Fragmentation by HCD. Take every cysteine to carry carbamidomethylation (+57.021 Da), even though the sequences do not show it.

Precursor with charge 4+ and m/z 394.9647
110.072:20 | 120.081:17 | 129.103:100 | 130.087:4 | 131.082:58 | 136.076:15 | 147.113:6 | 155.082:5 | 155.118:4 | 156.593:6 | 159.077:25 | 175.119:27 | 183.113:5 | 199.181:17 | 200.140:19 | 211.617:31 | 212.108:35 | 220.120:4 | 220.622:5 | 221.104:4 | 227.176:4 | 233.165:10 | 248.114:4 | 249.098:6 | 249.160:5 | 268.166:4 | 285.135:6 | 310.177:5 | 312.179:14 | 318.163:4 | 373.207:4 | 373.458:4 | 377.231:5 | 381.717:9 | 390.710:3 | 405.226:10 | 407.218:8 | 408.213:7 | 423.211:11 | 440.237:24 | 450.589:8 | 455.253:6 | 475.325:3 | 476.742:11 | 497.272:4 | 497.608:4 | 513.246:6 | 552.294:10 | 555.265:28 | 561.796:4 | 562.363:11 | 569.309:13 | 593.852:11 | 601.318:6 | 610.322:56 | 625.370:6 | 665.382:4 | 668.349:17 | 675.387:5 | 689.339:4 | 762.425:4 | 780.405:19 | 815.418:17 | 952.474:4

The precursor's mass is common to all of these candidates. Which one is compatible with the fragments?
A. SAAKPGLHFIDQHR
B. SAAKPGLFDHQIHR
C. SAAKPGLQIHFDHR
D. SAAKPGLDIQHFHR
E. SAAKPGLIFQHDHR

Which one? A, SAAKPGLHFIDQHR.

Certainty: 99%
Interpreted peaks: 110.07 (imm(H)); 120.08 (imm(F)); 131.08 (a2); 155.08 (internal-PG); 156.59 (y2^2); 159.08 (b2); 175.12 (y1); 200.14 (internal-AK); 212.11 (y3-17^2); 220.62 (y3^2); 268.17 (internal-PGL); 285.14 (internal-HF); 312.18 (y2); 318.16 (y7^3); 373.21 (b8-17^2); 381.72 (b8^2); 390.71 (prec-17^4); 405.23 (internal-PGLH); 407.22 (y10^3); 408.21 (y6^2); 423.21 (y3-17); 440.24 (y3); 476.74 (y7^2); 497.27 (y13^3); 497.61 (y13^3 iso1); 513.25 (internal-HFID); 552.29 (internal-PGLHF); 555.27 (y4); 561.80 (y9^2); 569.31 (b11^2); 601.32 (y10-18^2); 610.32 (y10^2); 625.37 (b7); 665.38 (internal-PGLHFI); 668.35 (y5); 762.43 (b8); 815.42 (y6); 952.47 (y7)